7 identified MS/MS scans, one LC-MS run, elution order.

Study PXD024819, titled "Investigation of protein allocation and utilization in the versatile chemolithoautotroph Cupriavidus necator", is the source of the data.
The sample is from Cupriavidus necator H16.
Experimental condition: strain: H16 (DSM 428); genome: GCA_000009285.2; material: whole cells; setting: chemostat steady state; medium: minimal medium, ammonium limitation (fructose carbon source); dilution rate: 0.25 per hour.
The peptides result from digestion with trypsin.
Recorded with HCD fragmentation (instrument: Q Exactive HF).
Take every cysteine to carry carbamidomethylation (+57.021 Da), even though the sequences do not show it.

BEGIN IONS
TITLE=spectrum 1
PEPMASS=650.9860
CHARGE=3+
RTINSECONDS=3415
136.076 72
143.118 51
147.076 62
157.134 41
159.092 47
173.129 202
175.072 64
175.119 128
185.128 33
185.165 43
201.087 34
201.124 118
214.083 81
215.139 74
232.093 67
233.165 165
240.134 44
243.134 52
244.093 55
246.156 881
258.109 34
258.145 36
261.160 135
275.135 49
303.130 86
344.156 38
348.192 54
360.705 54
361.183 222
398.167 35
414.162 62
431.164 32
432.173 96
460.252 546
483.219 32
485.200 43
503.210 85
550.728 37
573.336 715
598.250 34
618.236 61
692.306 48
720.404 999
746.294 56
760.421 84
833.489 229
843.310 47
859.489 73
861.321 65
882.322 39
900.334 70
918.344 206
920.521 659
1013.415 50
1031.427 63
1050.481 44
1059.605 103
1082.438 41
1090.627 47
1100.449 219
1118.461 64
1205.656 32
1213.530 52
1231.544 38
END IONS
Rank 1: SSGAEADQDGISLFLVDAR - firm
Modified residues: none
Calculated monoisotopic mass: 1949.9330 Da
Mass error: +1.6 ppm
Protein match: Acyl-CoA dehydrogenase (H16_A1068, Q0KCR2)
Position in protein: 164-182
Order not fixed by the main ion series: none
Marked peaks: 720.404 is y6, 246.156 is y2, 573.336 is y5, 920.521 is y8, 460.252 is y4, 833.489 is y7, 361.183 is y3, 1100.449 is b12-H2O, 918.344 is b10, 173.129 is internal IS-CO, 233.165 is internal LF-CO, 261.160 is internal LF, 175.119 is y1, 201.124 is internal IS, 432.173 is b5, 303.130 is b4, 503.210 is b6, 214.083 is b3-H2O, 900.334 is b10-H2O, 232.093 is b3, 861.321 is b9, 1118.461 is b12, 175.072 is b2, 1031.427 is b11, 147.076 is a2, 414.162 is b5-H2O, 618.236 is b7, 746.294 is b8, 244.093 is internal DQ, 360.705 is y6^2+, 348.192 is internal SLF, 1213.530 is b13-H2O, 1013.415 is b11-H2O, 275.135 is a4, 843.310 is b9-H2O, 1090.627 is y10, 240.134 is internal GIS-H2O, 485.200 is b6-H2O, 1231.544 is b13, 344.156 is y3-NH3, 258.145 is internal GIS, 201.087 is internal AE, 258.109 is internal GAE, 1205.656 is y11

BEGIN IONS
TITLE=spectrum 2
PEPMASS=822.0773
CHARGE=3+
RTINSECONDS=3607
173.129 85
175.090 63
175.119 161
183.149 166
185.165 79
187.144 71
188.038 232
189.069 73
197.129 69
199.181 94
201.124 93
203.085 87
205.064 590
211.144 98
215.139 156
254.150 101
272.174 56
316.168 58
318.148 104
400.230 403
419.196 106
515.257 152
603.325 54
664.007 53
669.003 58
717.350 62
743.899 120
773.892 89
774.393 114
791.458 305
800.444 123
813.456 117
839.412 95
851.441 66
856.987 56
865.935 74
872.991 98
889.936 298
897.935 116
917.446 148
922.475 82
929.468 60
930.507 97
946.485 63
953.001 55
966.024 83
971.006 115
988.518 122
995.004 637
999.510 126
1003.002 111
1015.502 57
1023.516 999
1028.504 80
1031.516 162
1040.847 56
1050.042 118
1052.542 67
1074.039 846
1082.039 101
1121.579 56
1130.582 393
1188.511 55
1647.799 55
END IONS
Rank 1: GM(+15.99)LTGPITMLQWSFVRDDQPR - firm
Modified residues: oxidation on M2
Calculated monoisotopic mass: 2463.2039 Da
Mass error: +2.5 ppm
Protein match: 5-methyltetrahydropteroyltriglutamate--homocysteine methyltransferase (metE, Q0K0V6)
Position in protein: 551-571
Order not fixed by the main ion series: G1-M2, Q11-D17
Marked peaks: 1023.516 is y17^2+, 1074.039 is y18^2+, 995.004 is y16^2+, 205.064 is b2, 400.230 is y3, 1130.582 is y19^2+, 889.936 is y14^2+, 183.149 is internal PI-CO, 175.119 is y1, 215.139 is internal LT, 515.257 is y4, 774.393 is y12^2+ 13C, 419.196 is b4, 318.148 is b3, 254.150 is b3-CH4SO, 211.144 is internal PI, 839.412 is y13^2+, 773.892 is y12^2+, 187.144 is internal LT-CO, 197.129 is internal LT-H2O, 946.485 is y15^2+, 717.350 is y11^2+, 1015.502 is y8-NH3, 1121.579 is y19-H2O^2+, 272.174 is y2

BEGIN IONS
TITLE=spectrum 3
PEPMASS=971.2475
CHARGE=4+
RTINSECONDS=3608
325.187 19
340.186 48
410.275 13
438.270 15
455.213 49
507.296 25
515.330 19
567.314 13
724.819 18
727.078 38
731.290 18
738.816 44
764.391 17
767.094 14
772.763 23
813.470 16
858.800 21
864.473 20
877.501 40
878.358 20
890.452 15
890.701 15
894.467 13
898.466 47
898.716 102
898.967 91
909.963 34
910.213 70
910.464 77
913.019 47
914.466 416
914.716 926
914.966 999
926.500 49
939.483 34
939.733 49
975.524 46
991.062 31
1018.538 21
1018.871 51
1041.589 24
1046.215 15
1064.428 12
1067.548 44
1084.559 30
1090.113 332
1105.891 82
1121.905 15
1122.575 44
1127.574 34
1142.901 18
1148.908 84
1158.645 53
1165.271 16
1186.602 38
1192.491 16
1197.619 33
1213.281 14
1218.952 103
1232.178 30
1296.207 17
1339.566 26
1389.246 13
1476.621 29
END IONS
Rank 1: AGVPLEDM(+15.99)EFWQFHPTGVAGAGVLITEGVRGEGGILR - firm
Modified residues: oxidation on M8
Calculated monoisotopic mass: 3880.9570 Da
Mass error: +1.0 ppm
Protein match: Succinate dehydrogenase flavoprotein subunit (sdhA, Q0K8F9)
Position in protein: 234-270
Order not fixed by the main ion series: A1-V3, G17-V18, G20-A21, G22-E27, G28-E32, G33-R37
Marked peaks: 914.966 is y34^4+ 13C2, 914.716 is y34^4+ 13C, 914.466 is y34^4+, 1090.113 is y23^2+, 1218.952 is y34^3+, 1148.908 is y32^3+, 1105.891 is y31^3+, 1158.645 is y24^2+, 1018.871 is y29^3+ 13C, 455.213 is internal PLED, 926.500 is y27^3+, 340.186 is internal PLE, 913.019 is y19^2+, 975.524 is y28^3+, 1067.548 is y30^3+, 877.501 is y18^2+, 1186.602 is y33^3+, 727.078 is y23^3+, 991.062 is y21^2+, 1232.178 is y25^2+, 507.296 is y10^2+, 1041.589 is y22^2+, 772.763 is y24^3+, 1018.538 is y29^3+, 864.473 is y26^3+, 325.187 is b4, 515.330 is y5, 731.290 is internal PLEDM(+15.99)E, 1296.207 is y26^2+, 813.470 is y16^2+, 438.270 is b5, 410.275 is a5, 567.314 is b6, 1389.246 is y27^2+

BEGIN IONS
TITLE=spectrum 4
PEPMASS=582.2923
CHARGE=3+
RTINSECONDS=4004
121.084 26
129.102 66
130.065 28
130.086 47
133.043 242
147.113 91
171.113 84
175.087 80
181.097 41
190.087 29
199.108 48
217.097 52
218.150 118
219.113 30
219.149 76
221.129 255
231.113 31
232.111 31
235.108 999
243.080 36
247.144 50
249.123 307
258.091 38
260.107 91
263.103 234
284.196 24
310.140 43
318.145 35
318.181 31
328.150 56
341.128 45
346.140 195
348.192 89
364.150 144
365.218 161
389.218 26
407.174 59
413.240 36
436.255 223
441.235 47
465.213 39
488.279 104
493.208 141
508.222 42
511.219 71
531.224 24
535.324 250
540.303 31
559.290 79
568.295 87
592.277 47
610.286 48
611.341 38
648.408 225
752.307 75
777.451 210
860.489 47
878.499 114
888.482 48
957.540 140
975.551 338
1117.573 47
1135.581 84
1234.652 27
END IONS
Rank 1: DFTFVCPTEIVAFAK - firm
Modified residues: only the fixed ones
Calculated monoisotopic mass: 1743.8542 Da
Mass error: +0.5 ppm
Protein match: Alkyl hydroperoxide reductase C (H16_A1460, Q0KBM6)
Position in protein: 52-66
Order not fixed by the main ion series: D1-F2
Marked peaks: 235.108 is a2, 975.551 is y9, 249.123 is internal FT, 221.129 is internal FT-CO, 535.324 is y5, 133.043 is imm C(cam), 263.103 is b2, 648.408 is y6, 436.255 is y4, 777.451 is y7, 346.140 is b3-H2O, 365.218 is y3, 364.150 is b3, 493.208 is b4-H2O, 957.540 is y9-H2O, 218.150 is y2, 878.499 is y8, 488.279 is y9^2+, 147.113 is y1, 260.107 is internal VC, 348.192 is y3-NH3, 568.295 is y10^2+, 171.113 is internal VA, 1135.581 is y10, 559.290 is y10-H2O^2+, 219.149 is internal FV-CO, 752.307 is b6-H2O, 511.219 is b4, 129.102 is y1-H2O, 407.174 is internal FVC, 328.150 is internal PTE, 247.144 is internal FV, 199.108 is internal PT, 610.286 is b5, 130.086 is y1-NH3, 441.235 is internal PTEI, 592.277 is b5-H2O, 1117.573 is y10-H2O, 860.489 is y8-H2O, 310.140 is internal PTE-H2O, 508.222 is internal TFVC, 181.097 is internal PT-H2O, 611.341 is internal PTEIVA, 258.091 is internal CP, 413.240 is internal EIVA, 231.113 is internal FT-H2O, 318.181 is internal VAF, 232.111 is internal VC-CO, 540.303 is internal PTEIV, 219.113 is internal AF, 1234.652 is y11, 389.218 is internal VAFA, 284.196 is internal IVA

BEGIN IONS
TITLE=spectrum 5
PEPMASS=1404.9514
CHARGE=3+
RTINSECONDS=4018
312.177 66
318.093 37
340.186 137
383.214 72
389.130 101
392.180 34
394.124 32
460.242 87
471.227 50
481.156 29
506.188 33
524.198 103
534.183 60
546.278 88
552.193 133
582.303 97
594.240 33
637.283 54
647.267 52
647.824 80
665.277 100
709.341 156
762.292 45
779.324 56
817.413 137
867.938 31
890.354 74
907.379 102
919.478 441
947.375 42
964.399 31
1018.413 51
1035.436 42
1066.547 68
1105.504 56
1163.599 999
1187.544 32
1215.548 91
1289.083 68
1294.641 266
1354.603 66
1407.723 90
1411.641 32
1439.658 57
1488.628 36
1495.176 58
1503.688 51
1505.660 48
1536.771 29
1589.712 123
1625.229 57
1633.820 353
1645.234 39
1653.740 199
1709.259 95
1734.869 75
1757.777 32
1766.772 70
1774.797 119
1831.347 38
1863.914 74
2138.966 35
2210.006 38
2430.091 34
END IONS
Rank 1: ASDDYLNQGAGDQGLMFGYACDETPELMPFPIYYAHR - firm
Modified residues: only the fixed ones
Calculated monoisotopic mass: 4211.8340 Da
Mass error: -0.4 ppm
Protein match: S-adenosylmethionine synthase (metK, Q0KF39)
Position in protein: 111-147
Order not fixed by the main ion series: A1-D4, G11-D12, G14-L15, G18-Y19, C21-D22, P31-I32, H36-R37
Marked peaks: 1163.599 is y9, 919.478 is y7, 1633.820 is y13, 1294.641 is y10, 1653.740 is y29^2+, 709.341 is y5, 340.186 is internal PEL, 817.413 is y13^2+, 552.193 is b5, 1589.712 is y27^2+, 1774.797 is y31^2+, 524.198 is a5, 907.379 is b8, 389.130 is b4, 665.277 is b6, 582.303 is y9^2+, 1709.259 is y30-NH3^2+, 1215.548 is y20^2+, 1407.723 is y11, 546.278 is y4, 460.242 is y7^2+, 647.824 is y10^2+, 1734.869 is y14, 890.354 is b8-NH3, 1863.914 is y15, 383.214 is y3, 1066.547 is y8, 1289.083 is y21^2+, 312.177 is y2, 1354.603 is y22^2+, 534.183 is b5-H2O, 1495.176 is y25-NH3^2+, 1439.658 is y24^2+, 1625.229 is y28^2+, 779.324 is b7, 1105.504 is y18^2+, 637.283 is a6, 647.267 is b6-H2O, 1503.688 is y25^2+, 1018.413 is b10-NH3, 471.227 is internal PELM, 1505.660 is b15, 762.292 is b7-NH3, 947.375 is b9-NH3, 1035.436 is b10, 1645.234 is y29-NH3^2+, 1831.347 is y32^2+, 2210.006 is y18, 318.093 is internal SDD, 1488.628 is b15-NH3, 2138.966 is y17, 2430.091 is y20, 392.180 is internal DYL, 394.124 is internal DDY, 964.399 is b9, 867.938 is y14^2+, 481.156 is internal SDDY, 1536.771 is y12

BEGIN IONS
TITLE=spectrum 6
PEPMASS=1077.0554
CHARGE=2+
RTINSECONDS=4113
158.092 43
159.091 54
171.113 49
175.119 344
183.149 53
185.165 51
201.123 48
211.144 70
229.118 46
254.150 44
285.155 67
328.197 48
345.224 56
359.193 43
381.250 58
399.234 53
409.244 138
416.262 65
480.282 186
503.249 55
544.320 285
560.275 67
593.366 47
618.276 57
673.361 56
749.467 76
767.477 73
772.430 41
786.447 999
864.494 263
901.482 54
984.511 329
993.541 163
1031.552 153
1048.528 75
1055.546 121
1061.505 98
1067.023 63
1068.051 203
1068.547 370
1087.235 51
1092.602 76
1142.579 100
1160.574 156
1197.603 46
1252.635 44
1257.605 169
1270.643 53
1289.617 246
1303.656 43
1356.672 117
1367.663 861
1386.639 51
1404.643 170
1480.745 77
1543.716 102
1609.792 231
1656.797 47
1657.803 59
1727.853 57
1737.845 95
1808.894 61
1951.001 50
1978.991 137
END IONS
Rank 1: (-17.03)-QLALAIRDEVCDLEQAGIR - firm
Modified residues: cyclisation to pyroglutamate on the N-terminus
Calculated monoisotopic mass: 2152.0947 Da
Mass error: +0.7 ppm
Protein match: 5-methyltetrahydropteroyltriglutamate--homocysteine methyltransferase (metE, Q0K0V6)
Position in protein: 577-595
Order not fixed by the main ion series: Q1-L4, G17-I18
Marked peaks: 786.447 is y7, 1367.663 is b12, 1068.547 is p-NH3^2+, 175.119 is y1, 544.320 is y5, 864.494 is b8, 1289.617 is y11, 1609.792 is b14, 1068.051 is p-H2O^2+, 480.282 is b5, 1404.643 is y12, 993.541 is b9, 1160.574 is y10, 409.244 is b4, 1978.991 is b18, 1543.716 is y13-NH3, 1061.505 is y9, 1737.845 is b15, 1480.745 is b13, 1092.602 is b10, 749.467 is b7, 416.262 is y4, 1808.894 is b16, 1657.803 is y14-NH3 13C, 381.250 is a4, 1727.853 is y15-NH3, 345.224 is y3, 673.361 is y6, 901.482 is y8, 399.234 is y4-NH3, 1386.639 is y12-H2O, 1951.001 is a18, 171.113 is internal GI, 201.123 is internal EV-CO, 328.197 is y3-NH3, 593.366 is b6, 1656.797 is y14-NH3, 229.118 is internal EV, 1252.635 is b11, 158.092 is y1-NH3

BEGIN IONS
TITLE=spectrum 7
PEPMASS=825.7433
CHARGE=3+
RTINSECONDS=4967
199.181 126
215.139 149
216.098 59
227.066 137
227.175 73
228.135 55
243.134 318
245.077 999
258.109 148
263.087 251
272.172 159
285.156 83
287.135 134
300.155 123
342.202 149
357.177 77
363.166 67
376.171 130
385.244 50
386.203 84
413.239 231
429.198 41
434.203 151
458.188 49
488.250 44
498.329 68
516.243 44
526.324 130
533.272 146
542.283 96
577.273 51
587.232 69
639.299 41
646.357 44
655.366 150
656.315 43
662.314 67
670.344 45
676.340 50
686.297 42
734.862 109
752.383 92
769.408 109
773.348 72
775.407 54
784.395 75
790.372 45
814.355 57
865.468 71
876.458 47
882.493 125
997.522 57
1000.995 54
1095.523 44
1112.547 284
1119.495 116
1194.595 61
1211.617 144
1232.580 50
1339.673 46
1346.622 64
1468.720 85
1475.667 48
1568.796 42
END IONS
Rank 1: LLDALENLDDVQEVFTNAVIED - firm
Modified residues: none
Calculated monoisotopic mass: 2474.2064 Da
Mass error: +0.7 ppm
Protein match: Probable transcriptional regulatory protein H16_A0916 (H16_A0916, Q0KD59)
Position in protein: 220-241
Order not fixed by the main ion series: V14-V19, E21-D22
Marked peaks: 245.077 is y2-H2O, 243.134 is internal LE, 1112.547 is b10, 263.087 is y2, 413.239 is b4, 434.203 is internal FTNA, 655.366 is b6, 342.202 is b3, 215.139 is internal LE-CO, 258.109 is internal QE, 1211.617 is b11, 287.135 is internal TNA, 526.324 is b5, 376.171 is y3, 199.181 is a2, 882.493 is b8, 300.155 is internal LDA, 769.408 is b7, 752.383 is b7-NH3, 1468.720 is b13, 386.203 is internal TNAV, 285.156 is internal NAV, 357.177 is internal LEN, 227.175 is b2, 865.468 is b8-NH3, 498.329 is a5, 363.166 is internal FTN, 1194.595 is b11-NH3, 216.098 is internal TN, 997.522 is b9, 228.135 is internal NL, 385.244 is a4, 458.188 is internal NLDD, 1339.673 is b12, 1095.523 is b10-NH3, 429.198 is internal DALE